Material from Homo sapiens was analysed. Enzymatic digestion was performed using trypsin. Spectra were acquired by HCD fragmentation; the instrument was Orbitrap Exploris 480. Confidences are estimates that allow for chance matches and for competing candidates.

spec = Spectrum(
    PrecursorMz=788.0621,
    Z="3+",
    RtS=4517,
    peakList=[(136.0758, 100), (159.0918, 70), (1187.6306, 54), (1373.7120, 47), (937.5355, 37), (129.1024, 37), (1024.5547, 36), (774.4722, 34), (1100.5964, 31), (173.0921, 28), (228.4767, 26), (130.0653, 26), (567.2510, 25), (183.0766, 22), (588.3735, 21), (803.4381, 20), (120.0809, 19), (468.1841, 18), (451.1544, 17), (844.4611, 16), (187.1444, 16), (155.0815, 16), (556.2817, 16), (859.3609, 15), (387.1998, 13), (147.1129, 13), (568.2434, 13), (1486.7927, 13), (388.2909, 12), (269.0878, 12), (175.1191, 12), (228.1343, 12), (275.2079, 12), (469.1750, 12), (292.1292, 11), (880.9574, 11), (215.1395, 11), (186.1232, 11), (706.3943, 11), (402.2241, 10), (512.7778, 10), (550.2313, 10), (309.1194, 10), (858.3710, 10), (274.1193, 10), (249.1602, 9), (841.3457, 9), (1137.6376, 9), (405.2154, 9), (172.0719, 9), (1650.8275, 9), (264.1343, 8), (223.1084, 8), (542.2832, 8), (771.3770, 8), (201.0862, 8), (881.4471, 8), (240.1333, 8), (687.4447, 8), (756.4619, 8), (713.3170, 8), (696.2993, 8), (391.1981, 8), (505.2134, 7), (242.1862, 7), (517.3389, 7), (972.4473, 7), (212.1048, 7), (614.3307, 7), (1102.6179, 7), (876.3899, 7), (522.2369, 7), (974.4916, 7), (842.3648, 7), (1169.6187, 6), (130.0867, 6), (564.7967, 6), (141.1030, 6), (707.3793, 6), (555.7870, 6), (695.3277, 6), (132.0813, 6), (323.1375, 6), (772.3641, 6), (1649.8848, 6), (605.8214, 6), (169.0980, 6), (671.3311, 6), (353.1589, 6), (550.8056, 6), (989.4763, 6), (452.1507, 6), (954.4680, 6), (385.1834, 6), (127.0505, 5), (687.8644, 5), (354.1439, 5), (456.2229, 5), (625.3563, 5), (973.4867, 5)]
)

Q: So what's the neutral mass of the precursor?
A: First m/z − 1.00728, then × 3: 2361.164 Da.

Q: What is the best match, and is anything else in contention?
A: EAGNNVQYIWSYYSVAELKK
Match confidence: 0.99

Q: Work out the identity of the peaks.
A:
129.1024 y1-H2O
130.0867 y1-NH3
136.0758 imm(Y)
147.1129 y1
159.0918 imm(W)
172.0719 internal GN
173.0921 a2
183.0766 b2-H2O
201.0862 b2
228.1343 internal VQ
242.1862 internal LK
264.1343 internal QY-CO
274.1193 internal WS
275.2079 y2
292.1292 internal QY
354.1439 b4-H2O
385.1834 internal GNNV
387.1998 internal IWS
388.2909 y3
391.1981 internal VQY
405.2154 internal QYI
456.2229 internal NNVQ
468.1841 b5-H2O
469.1750 b5-NH3
517.3389 y4
542.2832 y9-NH3²⁺
550.8056 y9²⁺
567.2510 b6-H2O
568.2434 b6-NH3
588.3735 y5
687.4447 y6
696.2993 b7-NH3
713.3170 b7
756.4619 y7-H2O
774.4722 y7
858.3710 b8-H2O
859.3609 b8-NH3
876.3899 b8
880.9574 y14-NH3²⁺
937.5355 y8
972.4473 b9-NH3
989.4763 b9
1100.5964 y9
1169.6187 y10-H2O
1187.6306 y10
1373.7120 y11
1486.7927 y12
1649.8848 y13

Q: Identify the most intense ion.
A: The identity of the m/z 136.0758 peak is imm(Y): the immonium ion of tyrosine.

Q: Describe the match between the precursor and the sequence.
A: +0.2 ppm, based on a calculated m/z of 788.0620.

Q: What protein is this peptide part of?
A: BTB/POZ domain-containing protein KCTD18 (KCTD18, Q6PI47), residues 190 to 209.